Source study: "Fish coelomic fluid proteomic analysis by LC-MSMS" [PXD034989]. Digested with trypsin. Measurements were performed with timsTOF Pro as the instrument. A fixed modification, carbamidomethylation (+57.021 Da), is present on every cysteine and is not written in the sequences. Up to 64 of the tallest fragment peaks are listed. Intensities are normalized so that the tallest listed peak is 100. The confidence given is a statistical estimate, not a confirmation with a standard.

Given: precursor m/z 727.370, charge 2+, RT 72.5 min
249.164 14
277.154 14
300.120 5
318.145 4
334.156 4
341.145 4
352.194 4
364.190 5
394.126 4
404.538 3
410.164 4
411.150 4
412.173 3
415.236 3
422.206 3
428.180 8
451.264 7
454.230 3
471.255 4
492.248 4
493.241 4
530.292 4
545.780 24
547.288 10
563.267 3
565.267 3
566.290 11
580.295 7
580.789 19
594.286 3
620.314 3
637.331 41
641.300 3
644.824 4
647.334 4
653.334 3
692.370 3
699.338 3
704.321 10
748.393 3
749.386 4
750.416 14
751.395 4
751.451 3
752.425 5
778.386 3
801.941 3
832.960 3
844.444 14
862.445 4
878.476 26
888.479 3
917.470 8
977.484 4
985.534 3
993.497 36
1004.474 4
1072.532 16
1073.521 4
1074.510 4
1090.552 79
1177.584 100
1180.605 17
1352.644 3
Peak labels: y3 +LYR (451.264) | y4 +D (566.290) | y5 +A (637.331) | y6 +L (750.416) | y7 +Q (878.476) | y8 +D (993.497) | y9 +P (1090.552) | y9^2 (545.780) | y10 +S (1177.584) | b2 +YI (277.154) | b3 +S (364.190) | b6 +PDQ (704.321) | y9-H2O (1072.532) | y9-NH3 (1073.521) | y10-H2O^2 (580.295) | y10-NH3^2 (580.789) | a2 (249.164) | int. SPD (300.120) | int. PDQ (341.145) | int. SPDQ (428.180) | int. PDQL (454.230)
Best candidate: YISPDQLADLYR, 99%
PTMs: none | Chemical formula: C66H100N16O21 | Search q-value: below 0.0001 | Stretches of unproven order: Y1-I2, L10-R12